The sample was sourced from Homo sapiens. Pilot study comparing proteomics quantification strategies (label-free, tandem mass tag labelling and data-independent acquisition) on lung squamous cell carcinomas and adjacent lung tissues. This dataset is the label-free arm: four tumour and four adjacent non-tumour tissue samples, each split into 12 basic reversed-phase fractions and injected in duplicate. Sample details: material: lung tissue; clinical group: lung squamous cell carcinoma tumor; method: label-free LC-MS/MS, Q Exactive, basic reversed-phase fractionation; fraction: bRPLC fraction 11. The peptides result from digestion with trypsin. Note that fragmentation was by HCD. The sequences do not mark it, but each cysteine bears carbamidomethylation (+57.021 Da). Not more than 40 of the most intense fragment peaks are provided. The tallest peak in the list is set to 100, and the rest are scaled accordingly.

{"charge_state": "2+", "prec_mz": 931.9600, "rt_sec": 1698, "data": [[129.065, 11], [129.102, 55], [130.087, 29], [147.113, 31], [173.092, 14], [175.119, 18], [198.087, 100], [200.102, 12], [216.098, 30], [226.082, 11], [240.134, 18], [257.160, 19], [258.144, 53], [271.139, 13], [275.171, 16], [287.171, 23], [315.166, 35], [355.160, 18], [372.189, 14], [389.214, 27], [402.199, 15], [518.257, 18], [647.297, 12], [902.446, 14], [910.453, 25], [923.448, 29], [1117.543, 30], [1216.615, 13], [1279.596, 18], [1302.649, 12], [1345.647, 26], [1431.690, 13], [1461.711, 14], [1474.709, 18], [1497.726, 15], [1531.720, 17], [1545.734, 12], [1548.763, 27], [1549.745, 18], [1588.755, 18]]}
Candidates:
#1 [Carbamyl]-TAVSSELRTEVEENQK [high]
PTMs: carbamylation on the N-terminus | Molecular formula: C75H127N23O32 | Precursor error: +2.0 ppm | Explained intensity: 73% | Bonds covered: 9 of 15
Peak assignments: 129.10 = y1-H2O, 130.09 = y1-NH3, 147.11 = y1, 198.09 = b2-H2O, 216.10 = b2, 257.16 = y2-H2O, 258.14 = y2-NH3, 275.17 = y2, 287.17 = a3, 315.17 = b3, 372.19 = y3-NH3, 389.21 = y3, 402.20 = b4, 518.26 = y4, 647.30 = y5, 923.45 = p-NH3(2+), 1117.54 = b10, 1216.62 = b11, 1345.65 = b12, 1461.71 = y12, 1474.71 = b13, 1531.72 = y13-NH3, 1548.76 = y13, 1588.76 = b14